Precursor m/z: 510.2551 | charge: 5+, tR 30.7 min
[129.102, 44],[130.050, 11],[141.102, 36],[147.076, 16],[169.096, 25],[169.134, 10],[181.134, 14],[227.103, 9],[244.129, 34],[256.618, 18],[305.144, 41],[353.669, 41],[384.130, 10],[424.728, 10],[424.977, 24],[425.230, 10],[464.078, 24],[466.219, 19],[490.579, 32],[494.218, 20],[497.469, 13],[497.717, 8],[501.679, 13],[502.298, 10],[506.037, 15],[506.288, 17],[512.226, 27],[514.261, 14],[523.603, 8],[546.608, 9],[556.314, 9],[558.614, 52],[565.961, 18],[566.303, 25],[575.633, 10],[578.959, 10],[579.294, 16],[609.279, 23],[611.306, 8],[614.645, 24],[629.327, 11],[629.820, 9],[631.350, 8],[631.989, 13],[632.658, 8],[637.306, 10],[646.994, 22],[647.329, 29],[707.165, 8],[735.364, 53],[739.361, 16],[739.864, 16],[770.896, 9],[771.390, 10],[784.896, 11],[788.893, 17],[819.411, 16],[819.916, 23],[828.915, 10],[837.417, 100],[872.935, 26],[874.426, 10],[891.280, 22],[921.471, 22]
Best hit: KHMDPPPAPVQDRSPSPRHPDVS
Reliability: fairly confident, 90%
Modified residues: none
Formula: C109H171N35O34S
Theoretical neutral mass: 2546.2448 Da
Precursor error: -2.2 ppm
Observed mass: 2546.239 Da
Identified fragments:
y13^2: 739.361
y14^2: 788.893
y15^2: 837.417
y15^3: 558.614
y16^2: 872.935
y17^2: 921.471
y17^3: 614.645
y18^3: 646.994
b4: 512.226
b4^2: 256.618
b5: 609.279
b5^2: 305.144
b6^2: 353.669
b8: 874.426
b13^2: 735.364
b13^3: 490.579
y15-NH3^2: 828.915
b4-H2O: 494.218
internal-PA-CO: 141.102
internal-PA: 169.096
internal-HMD: 384.130
y18^3 iso1: 647.329
y13^2 iso1: 739.864

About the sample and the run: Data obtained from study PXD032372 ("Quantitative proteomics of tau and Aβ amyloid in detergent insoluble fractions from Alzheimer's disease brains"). The material is from Homo sapiens. Experimental condition: material: frontal cortex; clinical group: Alzheimer's disease. Proteins were cut into peptides with Lys-N. How were the spectra acquired? On Orbitrap Eclipse, using HCD.